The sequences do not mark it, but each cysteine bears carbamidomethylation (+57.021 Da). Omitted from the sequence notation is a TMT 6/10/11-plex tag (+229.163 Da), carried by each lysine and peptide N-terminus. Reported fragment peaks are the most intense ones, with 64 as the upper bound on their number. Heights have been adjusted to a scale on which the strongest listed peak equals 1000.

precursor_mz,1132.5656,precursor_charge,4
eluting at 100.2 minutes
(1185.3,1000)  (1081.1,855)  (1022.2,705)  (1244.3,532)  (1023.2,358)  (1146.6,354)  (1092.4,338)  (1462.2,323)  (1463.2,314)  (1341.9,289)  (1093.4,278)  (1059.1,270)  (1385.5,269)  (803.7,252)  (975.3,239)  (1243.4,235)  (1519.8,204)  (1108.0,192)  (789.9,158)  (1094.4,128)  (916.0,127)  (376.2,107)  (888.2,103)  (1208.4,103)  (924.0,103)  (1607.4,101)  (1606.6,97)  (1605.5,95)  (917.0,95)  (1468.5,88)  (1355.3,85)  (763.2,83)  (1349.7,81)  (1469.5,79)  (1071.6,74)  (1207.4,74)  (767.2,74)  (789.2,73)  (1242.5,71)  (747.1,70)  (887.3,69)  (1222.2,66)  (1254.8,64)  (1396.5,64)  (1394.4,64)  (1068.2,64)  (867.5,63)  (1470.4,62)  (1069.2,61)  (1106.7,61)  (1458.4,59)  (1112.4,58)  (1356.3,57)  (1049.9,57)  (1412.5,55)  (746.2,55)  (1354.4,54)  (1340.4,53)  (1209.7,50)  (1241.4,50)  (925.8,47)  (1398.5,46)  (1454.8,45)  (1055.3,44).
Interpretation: LYYGLSEGEVAGHPAGPDPLDPTDLNGAHFDPEVYLDK, 0.90
Formula: C200[13C]8H306N46[15N]2O65 | Calculated monoisotopic mass: 4526.2324 Da | Precursor mass error: +0.2 ppm | Bond coverage: 9 of 37 | Taxon: Mus musculus | Stretches of unproven order: L1-G8, E9-G12, P14-G16, P17-D18, P19-D24, L25-N26, G27-D31, P32-D37
What each peak is: 376.2: y1, 1092.4: y7, 924.0: y14++, 1243.4: y20++, 1462.2: y25++, 1112.4: b8, 1468.5: b12, 803.7: b13++, 916.0: b16++, 1022.2: b18++, 1454.8: b26++, 1093.4: y7 M+1, 1469.5: b12 M+1

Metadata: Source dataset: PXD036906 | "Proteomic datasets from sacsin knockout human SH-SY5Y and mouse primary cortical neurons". The sample under study is from Mus musculus. Cleavage enzyme: trypsin. Fragmentation = CID. Fragments were measured at unit resolution, so match them within 0.5 m/z.